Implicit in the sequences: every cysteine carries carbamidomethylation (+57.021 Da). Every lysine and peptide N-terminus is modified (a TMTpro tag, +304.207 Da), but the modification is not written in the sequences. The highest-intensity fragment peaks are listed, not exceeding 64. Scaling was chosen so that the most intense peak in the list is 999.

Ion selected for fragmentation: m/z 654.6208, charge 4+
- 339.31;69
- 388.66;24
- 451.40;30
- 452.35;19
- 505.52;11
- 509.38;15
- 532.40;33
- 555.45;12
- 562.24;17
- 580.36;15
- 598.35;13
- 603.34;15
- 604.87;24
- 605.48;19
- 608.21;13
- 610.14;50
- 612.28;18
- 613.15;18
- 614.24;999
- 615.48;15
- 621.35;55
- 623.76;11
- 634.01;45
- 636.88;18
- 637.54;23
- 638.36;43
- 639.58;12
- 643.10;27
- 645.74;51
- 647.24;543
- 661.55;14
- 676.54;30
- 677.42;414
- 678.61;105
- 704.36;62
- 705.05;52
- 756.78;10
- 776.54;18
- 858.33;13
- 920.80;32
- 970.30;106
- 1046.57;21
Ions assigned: 339.31 [y3(2+)], 388.66 [y4(2+)], 451.40 [y1], 604.87 [y5(2+)], 677.42 [y3], 678.61 [y3+i], 704.36 [b9(2+)], 920.80 [b10(2+)], 970.30 [b11(2+)]
Suggested sequence: WQETCVDAIKVPEK
Posterior probability: 99%
Modified residues: only the fixed ones
Formula: C99[13C]21H194N22[15N]6O33S
Calculated monoisotopic mass: 2614.4610 Da
Backbone bonds with an ion: 4 of 13
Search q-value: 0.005
Organism: Homo sapiens
Order not fixed by the main ion series: W1-I9, P12-E13

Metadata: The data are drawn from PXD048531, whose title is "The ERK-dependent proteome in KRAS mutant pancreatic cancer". Species of origin: Homo sapiens. Urea lysis, reduction/alkylation, LysC/trypsin digestion, TMTpro 16-plex labelling, high-pH RP fractionation (24 proteome fractions; Fe-NTA then TiO2 phosphoenrichment), nanoLC C18 120 min on Orbitrap Fusion Lumos, SPS-MS3 for proteome, HCD MS2 for phosphoproteome. Conditions of this sample: material: cultured cells; health: pancreatic ductal adenocarcinoma (KRAS mutant); extract: total peptides (global proteome); multiplexed conditions: SCH772984 1 uM vs vehicle (DMSO), 1 h and 24 h; fraction: 8. Enzyme used for proteolysis: trypsin. The measurements used Orbitrap Fusion Lumos as the mass spectrometer and CID for fragmentation. Fragment m/z values are accurate only to about 0.5.